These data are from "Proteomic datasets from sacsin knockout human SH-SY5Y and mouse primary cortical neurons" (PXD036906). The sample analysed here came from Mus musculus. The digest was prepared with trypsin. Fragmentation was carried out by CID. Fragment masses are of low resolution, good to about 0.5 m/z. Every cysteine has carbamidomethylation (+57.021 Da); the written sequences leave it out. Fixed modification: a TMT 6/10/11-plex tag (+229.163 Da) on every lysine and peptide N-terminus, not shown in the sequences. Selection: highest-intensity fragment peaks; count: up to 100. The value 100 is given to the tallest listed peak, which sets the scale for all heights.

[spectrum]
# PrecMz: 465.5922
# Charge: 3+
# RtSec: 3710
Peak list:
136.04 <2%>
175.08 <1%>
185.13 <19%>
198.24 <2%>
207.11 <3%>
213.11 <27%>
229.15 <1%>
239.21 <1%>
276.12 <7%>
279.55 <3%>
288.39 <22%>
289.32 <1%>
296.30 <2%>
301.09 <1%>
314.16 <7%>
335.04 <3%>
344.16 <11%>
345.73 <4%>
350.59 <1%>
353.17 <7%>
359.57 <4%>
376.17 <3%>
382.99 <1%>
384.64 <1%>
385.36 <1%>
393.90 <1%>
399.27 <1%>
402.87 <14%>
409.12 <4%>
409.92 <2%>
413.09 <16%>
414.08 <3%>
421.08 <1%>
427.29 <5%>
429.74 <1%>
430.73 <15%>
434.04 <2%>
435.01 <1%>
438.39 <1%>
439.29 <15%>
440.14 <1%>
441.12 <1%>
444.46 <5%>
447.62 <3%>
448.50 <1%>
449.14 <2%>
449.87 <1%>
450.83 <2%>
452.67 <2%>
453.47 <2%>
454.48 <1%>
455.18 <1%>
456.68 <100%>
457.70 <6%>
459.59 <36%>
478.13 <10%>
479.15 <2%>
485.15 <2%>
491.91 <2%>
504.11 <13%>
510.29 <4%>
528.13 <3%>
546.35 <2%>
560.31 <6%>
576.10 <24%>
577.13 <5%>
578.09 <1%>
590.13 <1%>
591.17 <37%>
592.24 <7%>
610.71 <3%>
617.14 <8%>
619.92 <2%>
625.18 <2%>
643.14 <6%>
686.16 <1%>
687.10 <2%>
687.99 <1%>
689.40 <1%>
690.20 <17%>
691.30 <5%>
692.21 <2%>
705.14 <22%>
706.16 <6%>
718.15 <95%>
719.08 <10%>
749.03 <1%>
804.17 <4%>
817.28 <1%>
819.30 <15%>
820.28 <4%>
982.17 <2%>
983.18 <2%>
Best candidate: TFLVEYHTR (0.99)
Calculated mass: 1393.7557 Da
Mass error: -0.7 ppm
Matched intensity: 35%
Bond coverage: 7 of 8
Protein: Sorting nexin-32 (Snx32, Q80ZJ7)
Position in protein: 213-221
Taxon: Mus musculus
Measured neutral mass: 1393.755 Da
Order taken from the database: T1-F2
Labelled peaks: 276.12 is y2; 413.09 is y3; 576.10 is y4; 288.39 is y4^2; 705.14 is y5; 353.17 is y5^2; 804.17 is y6; 402.87 is y6^2; 478.13 is b2; 591.17 is b3; 690.20 is b4; 345.73 is b4^2; 819.30 is b5; 560.31 is b7^2; 610.71 is b8^2; 344.16 is y5-18^2; 414.08 is y3+i; 479.15 is b2+i; 577.13 is y4+i; 592.24 is b3+i; 691.30 is b4+i; 706.16 is y5+i; 820.28 is b5+i